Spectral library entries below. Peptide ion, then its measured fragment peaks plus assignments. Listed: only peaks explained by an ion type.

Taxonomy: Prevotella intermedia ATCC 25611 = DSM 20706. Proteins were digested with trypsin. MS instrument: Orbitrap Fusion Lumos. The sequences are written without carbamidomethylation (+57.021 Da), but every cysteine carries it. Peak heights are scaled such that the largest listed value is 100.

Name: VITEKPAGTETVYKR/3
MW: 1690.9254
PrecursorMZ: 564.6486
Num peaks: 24
175.119 12 y1+
185.165 88 a2+
213.160 23 b2+
231.097 8 int(TE)
333.700 7 y5++
359.192 5 int(TEK)
466.277 19 y3+
493.932 8 y13+++
531.626 10 y14+++
558.645 6 prec-H2O+++
561.301 34 y10++
616.841 5 y11-NH3++
625.348 37 y11++
666.393 21 y5+
689.869 8 y12++
731.388 8 y13-H2O++
731.888 9 y13-H2O++ isotope
740.393 96 y13++
795.435 10 y6+
796.935 20 y14++
953.503 12 y8+
1024.541 8 y9+
1103.582 7 y10-H2O+
1121.593 100 y10+
Confidence in the match: very high

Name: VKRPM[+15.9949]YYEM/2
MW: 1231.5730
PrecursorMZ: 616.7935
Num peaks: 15
136.075 100 immonium Y
150.058 15 y1+
261.090 32 y2-H2O+
384.272 12 b3+
542.268 24 b8++
584.795 16 prec-CH4SO++
628.358 8 b5+
727.424 8 b6-CH4SO+
763.429 9 a6+
791.422 15 b6+
890.487 12 b7-CH4SO+
926.494 8 a7+
954.487 21 b7+
1019.526 8 b8-CH4SO+
1083.525 8 b8+
Confidence in the match: high
Competing matches: VKRP[+15.9949]MYYEM (very low)